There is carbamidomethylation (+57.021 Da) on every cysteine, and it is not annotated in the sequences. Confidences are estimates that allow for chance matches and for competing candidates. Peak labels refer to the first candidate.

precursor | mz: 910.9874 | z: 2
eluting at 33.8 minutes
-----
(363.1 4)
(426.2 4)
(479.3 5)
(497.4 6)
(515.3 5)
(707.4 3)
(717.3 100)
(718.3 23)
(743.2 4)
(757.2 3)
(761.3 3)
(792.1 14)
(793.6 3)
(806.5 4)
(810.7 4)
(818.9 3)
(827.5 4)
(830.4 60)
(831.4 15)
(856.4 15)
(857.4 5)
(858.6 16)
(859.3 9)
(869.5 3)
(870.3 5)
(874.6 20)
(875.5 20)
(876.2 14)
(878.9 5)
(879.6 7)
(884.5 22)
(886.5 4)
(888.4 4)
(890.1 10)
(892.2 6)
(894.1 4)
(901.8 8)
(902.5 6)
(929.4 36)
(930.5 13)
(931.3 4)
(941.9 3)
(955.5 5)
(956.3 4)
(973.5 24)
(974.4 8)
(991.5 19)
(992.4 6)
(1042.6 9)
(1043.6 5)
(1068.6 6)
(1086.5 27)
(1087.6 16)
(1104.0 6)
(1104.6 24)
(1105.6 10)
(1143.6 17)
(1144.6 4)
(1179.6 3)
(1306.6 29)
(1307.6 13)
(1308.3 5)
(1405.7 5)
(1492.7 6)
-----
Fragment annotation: y3 at 363.1, b6-H2O at 497.4, b6 at 515.3, y7 at 717.3, y7 M+1 at 718.3, b8-H2O at 761.3, y8 at 830.4, y8 M+1 at 831.4, y17-H2O++ at 858.6, precursor-H2O++ at 901.8, y9 at 929.4, y9 M+1 at 930.5, b10-H2O at 973.5, b10-H2O M+1 at 974.4, b10 at 991.5, b10 M+1 at 992.4, y10 at 1042.6, y10 M+1 at 1043.6, b11-H2O at 1086.5, b11-H2O M+1 at 1087.6, b11 at 1104.6, b11 M+1 at 1105.6, y11 at 1143.6, y11 M+1 at 1144.6, y12 at 1306.6, y12 M+1 at 1307.6, y13 at 1405.7, y14 at 1492.7
Best hit: SLGASVYTLVIPAGEESK
Chance of being right: 50%
Competing matches: SLGASVYTIVIPAGEESK - 50%
The sequence fits with Ile and with Leu.

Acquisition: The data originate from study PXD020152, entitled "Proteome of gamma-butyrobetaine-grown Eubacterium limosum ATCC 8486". organism=Eubacterium limosum. Sample details: strain: ATCC 8486; genome: CP019962.1; material: cells; treatment: gamma-butyrobetaine as growth substrate; dose: 50 mM; medium: defined anaerobic low salt medium. Enzymatic digestion was performed using trypsin. Instrument = Orbitrap Fusion. Fragments were measured at unit resolution, so match them within 0.5 m/z.